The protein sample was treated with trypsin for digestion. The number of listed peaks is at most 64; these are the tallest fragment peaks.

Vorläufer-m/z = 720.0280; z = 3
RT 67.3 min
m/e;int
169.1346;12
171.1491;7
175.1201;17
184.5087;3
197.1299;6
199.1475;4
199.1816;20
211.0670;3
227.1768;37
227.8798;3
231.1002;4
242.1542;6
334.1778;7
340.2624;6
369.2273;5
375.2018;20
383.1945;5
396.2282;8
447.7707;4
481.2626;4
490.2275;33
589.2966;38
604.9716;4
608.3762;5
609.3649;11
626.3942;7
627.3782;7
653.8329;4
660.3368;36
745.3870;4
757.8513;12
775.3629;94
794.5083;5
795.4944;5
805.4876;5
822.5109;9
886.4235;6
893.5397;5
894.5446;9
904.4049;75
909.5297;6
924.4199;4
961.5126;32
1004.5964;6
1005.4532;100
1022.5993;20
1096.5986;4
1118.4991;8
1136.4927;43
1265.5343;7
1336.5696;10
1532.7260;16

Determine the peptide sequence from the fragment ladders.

Neutral precursor mass: 2157.062 Da, from m/z 720.0280 at charge 3+.

y ions read from the C-terminal end; the starting point is water plus a proton (19.018):
y1 175.1201: +156.1023 = R
y3 375.2018: +200.0817 = perhaps A + E (order unknown)
y4 490.2275: +115.0257 = D
y5 589.2966: +99.0691 = V
y6 660.3368: +71.0402 = A
y7 775.3629: +115.0261 = D
y8 904.4049: +129.0420 = E
y9 1005.4532: +101.0483 = T
y10 1136.4927: +131.0395 = M
y11 1265.5343: +129.0416 = tentatively E
y12 1336.5696: +71.0353 = A
MH+ minus the last y ion: 821.50 = a stretch of undetermined residues

Starting from a proton (1.007), the b series reads from the N-terminus:
b2 227.1768: +226.1695 = tentatively L/I + L/I
b3 340.2624: +113.0856 = L/I
b 626.3942: +286.1318 = a stretch of undetermined residues
b 822.5109: +196.1167 = perhaps P + V (order unknown)
b 893.5397: +71.0288 = A
b 1022.5993: +129.0596 = tentatively E

These steps get as far as [gap 226.1695]L[gap 286.1318][gap 196.1167]A[gap 129.0596]MTEDAVD[gap 200.0817]R, leaving the gaps open. Read L as L or I.

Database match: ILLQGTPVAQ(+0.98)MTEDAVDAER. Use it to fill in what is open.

Gap 226.1695 -> IL (226.168)
Gap 286.1318 -> QGT (286.128)
Gap 196.1167 -> PV (196.121)
Gap 129.0596 -> Q(+0.98) (129.043)
Gap 200.0817 -> AE (200.080)
Whole peptide: calculated 2157.062 Da, measured 2157.062.

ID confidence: confident, 98%
Fragment annotation: 175.1201: y1, 375.2018: y3, 490.2275: y4, 589.2966: y5, 660.3368: y6, 775.3629: y7, 904.4049: y8, 1005.4532: y9, 1136.4927: y10, 1265.5343: y11, 1336.5696: y12, 227.1768: b2, 340.2624: b3, 626.3942: b6, 822.5109: b8, 893.5397: b9, 1022.5993: b10, 757.8513: y14-H2O 2+, 608.3762: b6-H2O, 609.3649: b6-NH3, 805.4876: b8-NH3, 199.1816: a2, 169.1346: int. PV-CO, 197.1299: int. PV, 231.1002: int. TE